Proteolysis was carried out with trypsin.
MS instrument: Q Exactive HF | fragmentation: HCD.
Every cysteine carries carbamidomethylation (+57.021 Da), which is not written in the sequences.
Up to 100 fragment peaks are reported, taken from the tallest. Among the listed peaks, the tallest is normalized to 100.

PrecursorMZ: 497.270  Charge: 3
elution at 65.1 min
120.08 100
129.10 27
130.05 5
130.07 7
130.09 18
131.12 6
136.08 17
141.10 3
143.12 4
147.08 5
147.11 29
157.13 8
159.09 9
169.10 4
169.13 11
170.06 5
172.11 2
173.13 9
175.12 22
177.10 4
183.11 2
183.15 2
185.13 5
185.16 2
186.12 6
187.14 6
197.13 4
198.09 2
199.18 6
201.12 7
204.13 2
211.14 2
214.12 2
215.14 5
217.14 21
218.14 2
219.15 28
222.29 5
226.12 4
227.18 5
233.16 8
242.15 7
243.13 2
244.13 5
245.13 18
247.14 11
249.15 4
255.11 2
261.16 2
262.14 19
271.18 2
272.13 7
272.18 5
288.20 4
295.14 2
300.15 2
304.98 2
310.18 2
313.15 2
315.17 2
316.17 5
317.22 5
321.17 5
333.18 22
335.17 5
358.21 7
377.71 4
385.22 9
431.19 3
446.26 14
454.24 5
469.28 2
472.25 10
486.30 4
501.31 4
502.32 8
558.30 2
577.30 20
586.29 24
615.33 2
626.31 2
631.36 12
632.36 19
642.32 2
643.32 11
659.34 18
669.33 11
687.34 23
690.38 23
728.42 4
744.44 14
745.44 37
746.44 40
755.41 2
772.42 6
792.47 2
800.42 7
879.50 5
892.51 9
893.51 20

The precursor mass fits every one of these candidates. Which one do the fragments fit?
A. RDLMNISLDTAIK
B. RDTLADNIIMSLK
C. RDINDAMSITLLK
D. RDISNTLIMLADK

D, i.e. RDISNTLIMLADK. Ion types: b and y; matched: 4 for A, 2 for B, 4 for C and 12 for D.

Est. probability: 99%
Interpreted peaks:
y1-H2O: 129.10
y1-NH3: 130.09
y1: 147.11
y2-H2O: 244.13
b2-NH3: 255.11
y2: 262.14
b2: 272.13
internal-LAD: 300.15
y3-H2O: 315.17
internal-MLA: 316.17
y3: 333.18
b6-H2O(2+): 335.17
internal-LIM: 358.21
b3: 385.22
internal-MLAD: 431.19
y4: 446.26
b4-H2O: 454.24
b4: 472.25
a5: 558.30
y5: 577.30
b5: 586.29
a6: 659.34
b6-H2O: 669.33
b6: 687.34
y6: 690.38
a7: 772.42
b7: 800.42